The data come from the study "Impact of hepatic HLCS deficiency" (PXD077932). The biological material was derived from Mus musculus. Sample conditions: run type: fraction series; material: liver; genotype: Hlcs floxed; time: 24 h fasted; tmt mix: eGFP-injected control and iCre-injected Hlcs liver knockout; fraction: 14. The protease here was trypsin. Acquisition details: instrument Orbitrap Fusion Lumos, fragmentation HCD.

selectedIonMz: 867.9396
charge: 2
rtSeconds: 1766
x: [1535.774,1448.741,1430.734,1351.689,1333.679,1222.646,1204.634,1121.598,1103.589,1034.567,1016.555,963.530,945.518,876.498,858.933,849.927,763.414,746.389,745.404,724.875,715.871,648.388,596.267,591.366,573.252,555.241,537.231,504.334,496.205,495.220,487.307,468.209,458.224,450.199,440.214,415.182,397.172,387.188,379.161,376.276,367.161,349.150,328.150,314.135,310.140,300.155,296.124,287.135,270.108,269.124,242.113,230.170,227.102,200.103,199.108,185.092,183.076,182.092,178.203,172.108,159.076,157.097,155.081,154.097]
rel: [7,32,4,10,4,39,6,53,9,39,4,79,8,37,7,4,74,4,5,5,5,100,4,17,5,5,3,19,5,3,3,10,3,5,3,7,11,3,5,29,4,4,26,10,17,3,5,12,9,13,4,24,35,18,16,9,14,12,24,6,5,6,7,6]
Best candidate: QASPETSASLDGSQK[+229.1629], firm
Modifications: a TMT 6/10/11-plex tag on K15
Molecular formula: C68[13C]4H120N19[15N]O29
Monoisotopic mass: 1733.8635 Da
Precursor mass error: +0.7 ppm
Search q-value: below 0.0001
Organism: Mus musculus
Residues the ladder does not order: Q1-A2
Assignments: 157.097 [internal SP-CO] | 159.076 [internal AS] | 172.108 [a2] | 182.092 [b2-H2O] | 183.076 [b2-NH3] | 185.092 [internal SP] | 199.108 [internal PE-CO] | 200.103 [b2] | 227.102 [internal PE] | 230.170 [whole tag] | 269.124 [b3-H2O] | 270.108 [b3-NH3] | 287.135 [b3] | 296.124 [internal SPE-H2O] | 310.140 [internal PET-H2O] | 314.135 [internal SPE] | 328.150 [internal PET] | 367.161 [b4-NH3] | 376.276 [y1] | 387.188 [internal ASLD] | 415.182 [internal SPET] | 487.307 [y2-NH3] | 495.220 [b5-H2O] | 496.205 [b5-NH3] | 504.334 [y2] | 573.252 [internal PETSAS] | 591.366 [y3] | 596.267 [b6-H2O] | 648.388 [y4] | 715.871 [y12-H2O++] | 724.875 [y12++] | 745.404 [y5-H2O] | 746.389 [y5-NH3] | 763.414 [y5] | 858.933 [prec-H2O++] | 876.498 [y6] | 945.518 [y7-H2O] | 963.530 [y7] | 1016.555 [y8-H2O] | 1034.567 [y8] | 1103.589 [y9-H2O] | 1121.598 [y9] | 1204.634 [y10-H2O] | 1222.646 [y10] | 1333.679 [y11-H2O] | 1351.689 [y11] | 1430.734 [y12-H2O] | 1448.741 [y12] | 1535.774 [y13]